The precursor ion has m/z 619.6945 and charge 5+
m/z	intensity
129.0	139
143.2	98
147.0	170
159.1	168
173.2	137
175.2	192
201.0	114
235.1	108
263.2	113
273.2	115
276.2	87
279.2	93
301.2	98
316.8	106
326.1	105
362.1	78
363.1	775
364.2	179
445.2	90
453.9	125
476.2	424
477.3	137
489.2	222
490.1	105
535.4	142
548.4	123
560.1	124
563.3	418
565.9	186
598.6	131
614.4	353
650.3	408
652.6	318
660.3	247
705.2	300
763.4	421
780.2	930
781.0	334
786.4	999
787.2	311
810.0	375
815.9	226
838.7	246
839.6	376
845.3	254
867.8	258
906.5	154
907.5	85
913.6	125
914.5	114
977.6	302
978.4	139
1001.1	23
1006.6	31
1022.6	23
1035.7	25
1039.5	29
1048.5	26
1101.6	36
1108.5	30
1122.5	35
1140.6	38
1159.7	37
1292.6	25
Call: SRSDVDMDAAAEATRLHQSASSSASSLSTR (near certain)
Modifications: none | Formula: C121H204N42O51S | Error: -0.6 ppm | Cleavages seen: 13 of 29 | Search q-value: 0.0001 | Neutral mass: 3093.436 Da | Stretches of unproven order: S1-V5, M7-D8, A11-Q18, S19-A20, S21-A24
Labelled peaks:
363.1,y3
476.2,y4
763.4,b22³⁺ or a7
563.3,y5
650.3,y6
652.6,b18³⁺
977.6,b9
705.2,b20³⁺
660.3,b6
815.9,b24³⁺
489.2,b9²⁺
175.2,y1
364.2,y3 M+1
906.5,b8
978.4,b9 M+1
477.3,y4 M+1
453.9,b8²⁺
273.2,b5²⁺
276.2,y2
907.5,b8 M+1
1140.6,y12
1122.5,y12-H2O
1048.5,b10

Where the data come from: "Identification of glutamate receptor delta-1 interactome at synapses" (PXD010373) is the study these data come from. This one is from Mus musculus. The study maps proteins that bind the glutamate receptor delta-1 (GluD1) at developing synapses, to explain how it organises inhibitory synapses. GluD1 was immunoprecipitated from synaptic membrane fractions of postnatal day 15 mouse brains in three independent replicates, each compared with a control pull-down using total rabbit IgG. Sample conditions: strain: Swiss; material: brain synaptic membrane fraction; time: postnatal day 15; extract: immunoprecipitation, on-bead tryptic digest. Proteolysis: trypsin. Tandem mass spectra were obtained on Orbitrap Fusion Lumos by means of HCD fragmentation. Low-resolution MS/MS; allow 0.5 m/z on fragment masses.